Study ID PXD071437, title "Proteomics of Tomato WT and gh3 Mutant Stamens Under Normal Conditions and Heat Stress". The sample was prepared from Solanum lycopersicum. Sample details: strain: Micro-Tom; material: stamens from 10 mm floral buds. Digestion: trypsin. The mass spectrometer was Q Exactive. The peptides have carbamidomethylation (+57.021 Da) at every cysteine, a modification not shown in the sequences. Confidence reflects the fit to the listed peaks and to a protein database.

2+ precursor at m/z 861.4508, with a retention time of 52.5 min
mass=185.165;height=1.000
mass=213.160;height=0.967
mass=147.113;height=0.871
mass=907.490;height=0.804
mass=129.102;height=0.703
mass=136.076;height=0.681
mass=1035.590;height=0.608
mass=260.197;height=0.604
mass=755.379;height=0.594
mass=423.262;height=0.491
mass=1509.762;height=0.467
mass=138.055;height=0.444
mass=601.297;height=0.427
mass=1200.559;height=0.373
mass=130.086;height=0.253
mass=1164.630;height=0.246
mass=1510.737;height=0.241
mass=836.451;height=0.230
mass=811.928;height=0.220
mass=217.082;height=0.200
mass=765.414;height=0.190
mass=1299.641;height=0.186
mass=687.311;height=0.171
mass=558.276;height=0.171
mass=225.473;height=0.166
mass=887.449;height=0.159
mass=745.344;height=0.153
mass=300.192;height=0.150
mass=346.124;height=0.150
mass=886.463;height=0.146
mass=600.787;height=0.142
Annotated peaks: 129.10 (y1-18) | 130.09 (y1-17) | 136.08 (imm. Y) | 147.11 (y1) | 185.17 (a2) | 213.16 (b2) | 217.08 (internal SE) | 260.20 (y2) | 300.19 (b3) | 346.12 (internal SEE) | 423.26 (y3) | 558.28 (b5) | 600.79 (b11(2+)) | 687.31 (b6) | 755.38 (y13(2+)) | 765.41 (y6) | 811.93 (y14(2+)) | 836.45 (y7) | 886.46 (b8) | 907.49 (y8) | 1035.59 (y9) | 1164.63 (y10) | 1200.56 (b11) | 1299.64 (b12) | 1509.76 (y13)
Sequence: VLSEEEKAAENVYIK (prob. 0.99)
Modified residues: none; Theoretical neutral mass: 1720.8883 Da; Intensity explained: 87%; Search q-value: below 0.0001; From protein: Uncharacterized protein (LOC101261389, A0A3Q7IZU0); Location: 30-44; Organism: Solanum lycopersicum; Neutral mass: 1720.887 Da